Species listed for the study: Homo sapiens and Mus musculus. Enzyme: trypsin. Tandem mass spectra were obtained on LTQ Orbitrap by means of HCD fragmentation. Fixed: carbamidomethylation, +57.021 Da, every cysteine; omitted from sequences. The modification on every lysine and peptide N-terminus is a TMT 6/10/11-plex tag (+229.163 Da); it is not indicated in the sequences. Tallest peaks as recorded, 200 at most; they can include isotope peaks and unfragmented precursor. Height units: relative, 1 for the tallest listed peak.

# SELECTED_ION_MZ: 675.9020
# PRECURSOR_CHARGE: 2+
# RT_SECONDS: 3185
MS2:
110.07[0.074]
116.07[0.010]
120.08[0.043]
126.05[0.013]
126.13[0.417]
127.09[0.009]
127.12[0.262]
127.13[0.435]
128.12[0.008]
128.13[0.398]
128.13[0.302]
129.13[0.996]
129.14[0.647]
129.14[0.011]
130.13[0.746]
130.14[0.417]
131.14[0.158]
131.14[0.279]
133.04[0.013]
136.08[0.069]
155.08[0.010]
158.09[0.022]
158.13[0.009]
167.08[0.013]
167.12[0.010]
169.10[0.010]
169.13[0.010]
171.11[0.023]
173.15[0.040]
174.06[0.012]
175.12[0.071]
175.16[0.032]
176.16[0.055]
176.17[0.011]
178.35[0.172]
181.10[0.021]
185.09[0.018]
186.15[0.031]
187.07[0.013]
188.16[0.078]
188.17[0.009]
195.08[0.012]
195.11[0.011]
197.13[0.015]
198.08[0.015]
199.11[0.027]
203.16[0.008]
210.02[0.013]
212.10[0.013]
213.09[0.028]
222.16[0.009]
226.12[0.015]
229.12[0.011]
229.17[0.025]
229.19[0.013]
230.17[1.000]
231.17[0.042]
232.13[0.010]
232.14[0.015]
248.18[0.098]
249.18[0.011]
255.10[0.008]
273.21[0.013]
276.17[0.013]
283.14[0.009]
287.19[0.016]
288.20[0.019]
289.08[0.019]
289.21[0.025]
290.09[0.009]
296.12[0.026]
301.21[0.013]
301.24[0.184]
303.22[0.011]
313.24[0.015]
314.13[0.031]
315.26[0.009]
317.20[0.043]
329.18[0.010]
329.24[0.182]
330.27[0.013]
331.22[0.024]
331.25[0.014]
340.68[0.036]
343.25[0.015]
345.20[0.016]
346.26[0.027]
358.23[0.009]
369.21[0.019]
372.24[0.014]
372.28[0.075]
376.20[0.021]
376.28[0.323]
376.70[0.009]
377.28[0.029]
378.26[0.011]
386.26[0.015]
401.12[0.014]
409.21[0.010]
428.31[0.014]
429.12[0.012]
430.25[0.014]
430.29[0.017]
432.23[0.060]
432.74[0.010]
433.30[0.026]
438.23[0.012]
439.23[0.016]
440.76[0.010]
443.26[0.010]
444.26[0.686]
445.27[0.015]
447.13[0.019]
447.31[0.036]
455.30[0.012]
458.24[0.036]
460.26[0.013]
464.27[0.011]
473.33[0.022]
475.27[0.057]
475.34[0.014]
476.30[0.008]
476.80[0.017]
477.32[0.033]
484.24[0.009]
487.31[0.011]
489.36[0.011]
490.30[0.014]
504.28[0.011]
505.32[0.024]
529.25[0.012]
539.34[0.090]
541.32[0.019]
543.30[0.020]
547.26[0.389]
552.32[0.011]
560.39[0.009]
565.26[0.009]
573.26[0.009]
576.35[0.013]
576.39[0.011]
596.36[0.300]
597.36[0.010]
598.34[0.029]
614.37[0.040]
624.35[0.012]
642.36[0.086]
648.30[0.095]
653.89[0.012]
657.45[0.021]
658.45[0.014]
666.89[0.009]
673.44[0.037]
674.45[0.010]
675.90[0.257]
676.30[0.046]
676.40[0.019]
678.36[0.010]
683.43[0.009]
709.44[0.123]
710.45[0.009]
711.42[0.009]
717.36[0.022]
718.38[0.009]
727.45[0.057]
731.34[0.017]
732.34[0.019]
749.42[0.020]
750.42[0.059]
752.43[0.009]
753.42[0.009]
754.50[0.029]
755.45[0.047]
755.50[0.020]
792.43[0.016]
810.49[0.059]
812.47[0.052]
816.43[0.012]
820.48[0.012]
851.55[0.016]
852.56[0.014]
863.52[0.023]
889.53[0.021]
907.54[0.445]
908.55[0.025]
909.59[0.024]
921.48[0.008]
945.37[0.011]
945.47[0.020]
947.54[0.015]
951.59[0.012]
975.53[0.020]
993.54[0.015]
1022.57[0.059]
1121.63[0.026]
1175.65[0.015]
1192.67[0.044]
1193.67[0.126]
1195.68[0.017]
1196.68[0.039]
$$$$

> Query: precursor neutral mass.
1349.789 Da, i.e. (m/z − 1.00728) × 2.

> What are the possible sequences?
VDPTIGYK
Est. probability: 99%
Other contenders: none

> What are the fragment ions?
126.13 tag reporter, 127.12 tag reporter, 127.13 tag reporter, 128.12 tag reporter, 128.13 tag reporter, 128.13 tag reporter, 129.13 tag reporter, 129.14 tag reporter, 129.14 tag reporter, 130.13 tag reporter, 130.14 tag reporter, 131.14 tag reporter, 131.14 tag reporter, 136.08 immonium Y, 171.11 internal-IG, 181.10 internal-PT-H2O, 185.09 internal-DP-CO, 199.11 internal-PT, 213.09 internal-DP, 230.17 intact tag, 231.17 intact tag M+1, 296.12 internal-DPT-H2O, 301.24 a1, 314.13 internal-DPT, 329.24 b1, 369.21 internal-PTIG, 376.28 y1, 377.28 y1 M+1, 444.26 b2, 445.27 b2 M+1, 539.34 y2, 541.32 b3, 596.36 y3, 597.36 y3 M+1, 614.37 a4, 624.35 b4-H2O, 642.36 b4, 666.89 precursor-H2O²⁺, 675.90 precursor²⁺, 676.40 precursor²⁺ M+1, 709.44 y4, 710.45 y4 M+1, 727.45 a5, 755.45 b5, 810.49 y5, 812.47 b6, 889.53 y6-H2O, 907.54 y6, 908.55 y6 M+1, 947.54 a7, 975.53 b7, 1022.57 y7

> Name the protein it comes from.
Short/branched chain specific acyl-CoA dehydrogenase, mitochondrial (ACADSB, P45954, Homo sapiens), residues 223 to 230.